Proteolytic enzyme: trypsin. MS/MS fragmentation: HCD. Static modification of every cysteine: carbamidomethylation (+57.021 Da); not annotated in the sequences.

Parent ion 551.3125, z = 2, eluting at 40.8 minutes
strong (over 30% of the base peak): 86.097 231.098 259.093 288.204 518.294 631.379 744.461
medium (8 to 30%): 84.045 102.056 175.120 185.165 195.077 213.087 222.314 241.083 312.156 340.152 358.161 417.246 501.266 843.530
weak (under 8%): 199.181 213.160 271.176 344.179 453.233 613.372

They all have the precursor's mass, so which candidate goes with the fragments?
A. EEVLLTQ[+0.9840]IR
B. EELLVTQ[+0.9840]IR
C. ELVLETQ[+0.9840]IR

Choose A, EEVLLTQ[+0.9840]IR. Totals of matched b and y ions: 9 for A, 6 for B and 4 for C.

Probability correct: 0.99
Fragment matches:
* 175.12 = y1
* 288.20 = y2
* 417.25 = y3
* 518.29 = y4
* 631.38 = y5
* 744.46 = y6
* 843.53 = y7
* 259.09 = b2
* 358.16 = b3
* 271.18 = y2-NH3
* 501.27 = y4-NH3
* 613.37 = y5-H2O
* 241.08 = b2-H2O
* 340.15 = b3-H2O
* 453.23 = b4-H2O
* 102.06 = a1
* 231.10 = a2
* 185.17 = internal VL-CO
* 213.16 = internal VL
* 344.18 = internal LTQ[+0.9840]
* 84.05 = imm E-H2O
* 86.10 = imm L/I